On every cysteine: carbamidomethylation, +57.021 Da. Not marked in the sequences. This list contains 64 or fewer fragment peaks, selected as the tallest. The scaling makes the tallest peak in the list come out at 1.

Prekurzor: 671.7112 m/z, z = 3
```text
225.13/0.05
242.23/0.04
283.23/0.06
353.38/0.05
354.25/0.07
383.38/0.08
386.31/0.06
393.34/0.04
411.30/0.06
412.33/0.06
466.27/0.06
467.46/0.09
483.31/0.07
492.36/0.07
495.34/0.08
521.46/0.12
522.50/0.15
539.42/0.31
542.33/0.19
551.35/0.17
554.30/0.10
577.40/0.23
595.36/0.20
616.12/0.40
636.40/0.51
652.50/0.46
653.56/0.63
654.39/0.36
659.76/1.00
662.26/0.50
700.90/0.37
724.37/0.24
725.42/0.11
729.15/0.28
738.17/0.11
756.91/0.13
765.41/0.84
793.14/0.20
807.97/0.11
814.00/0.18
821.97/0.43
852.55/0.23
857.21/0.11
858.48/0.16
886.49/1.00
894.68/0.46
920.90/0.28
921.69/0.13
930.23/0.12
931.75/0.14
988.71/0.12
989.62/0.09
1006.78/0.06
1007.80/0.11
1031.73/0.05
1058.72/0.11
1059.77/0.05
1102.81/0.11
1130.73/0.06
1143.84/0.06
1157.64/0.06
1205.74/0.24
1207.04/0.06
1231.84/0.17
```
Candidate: QIELEEQK[Label:13C(6)15N(2)]LELLQQQK[Label:13C(6)15N(2)]
Confidence: 50%
Other contenders: QIELEEQK[Label:13C(6)15N(2)]IELLQQQK[Label:13C(6)15N(2)], probability 50%
The I/L forms fit the peaks equally well.
Measured neutral mass: 2012.112 Da
Fragment ions, taking the likeliest candidate:
283.23	y2 +QK[Label:13C(6)15N(2)]
411.30	y3 +Q
539.42	y4 +Q
652.50	y5 +L
383.38	y6^2+ +L
894.68	y7 +E
1007.80	y8 +L
1143.84	y9 +K[Label:13C(6)15N(2)]
636.40	y10^2+ +Q
700.90	y11^2+ +E
821.97	y13^2+ +LE
886.49	y14^2+ +E
242.23	b2 +QI
1006.78	b8
738.17	b12^2+
930.23	b15^2+ +QQQ
393.34	y3-H2O
521.46	y4-H2O
225.13	b2-NH3
353.38	b3-H2O
354.25	b3-NH3
466.27	b4-H2O
595.36	b5-H2O
724.37	b6-H2O
852.55	b7-H2O
988.71	b8-H2O
551.35	b9-H2O^2+
616.12	b10-H2O^2+
729.15	b12-H2O^2+
793.14	b13-H2O^2+
857.21	b14-H2O^2+
765.41	y6 or y12^2+
725.42	b6-H2O 13C
989.62	b8-H2O 13C

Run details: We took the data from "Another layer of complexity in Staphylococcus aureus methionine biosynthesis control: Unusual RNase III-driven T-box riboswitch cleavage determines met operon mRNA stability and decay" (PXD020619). The biological material was derived from Staphylococcus aureus subsp. aureus str. Newman. Experimental condition: strain: Newman; material: cells; medium: chemically defined medium without methionine; treatment: methionine addition after methionine deprivation; dose: 10 mM methionine. Protein cleavage by trypsin. Fragment masses are of low resolution, good to about 0.5 m/z.